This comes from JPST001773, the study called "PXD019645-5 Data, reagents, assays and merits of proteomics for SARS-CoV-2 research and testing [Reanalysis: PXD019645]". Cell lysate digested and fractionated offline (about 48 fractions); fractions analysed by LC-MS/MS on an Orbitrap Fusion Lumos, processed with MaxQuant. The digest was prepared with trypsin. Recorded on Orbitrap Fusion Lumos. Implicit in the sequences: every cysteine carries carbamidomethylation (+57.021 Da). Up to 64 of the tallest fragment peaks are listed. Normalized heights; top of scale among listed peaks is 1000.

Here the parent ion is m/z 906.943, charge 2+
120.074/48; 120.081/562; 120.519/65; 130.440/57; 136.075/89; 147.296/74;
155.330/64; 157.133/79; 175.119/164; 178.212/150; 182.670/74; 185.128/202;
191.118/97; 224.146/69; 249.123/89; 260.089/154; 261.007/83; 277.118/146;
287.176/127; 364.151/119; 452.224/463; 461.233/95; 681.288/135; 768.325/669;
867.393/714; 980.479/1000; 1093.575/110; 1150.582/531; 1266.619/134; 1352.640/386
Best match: LAFESDGIIVSNDNYR (prob. 99%)
Elemental formula: C79H121N21O28; Theoretical neutral mass: 1811.8690 Da; Intensity explained: 82%; Backbone bonds with an ion: 9 of 15; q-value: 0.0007; Precursor neutral mass: 1811.871 Da; Stretches of unproven order: L1-A2, F3-E4, S5-D6, G7-I8, N12-D13, N14-Y15
Marked peaks: 980.479 y8; 867.393 y7; 768.325 y6; 120.081 imm F; 1150.582 y10; 452.224 y3; 1352.640 y12; 185.128 b2; 175.119 y1; 260.089 internal SDG; 277.118 internal FE; 681.288 y5; 364.151 internal FES; 249.123 internal FE-CO; 136.075 imm Y; 157.133 a2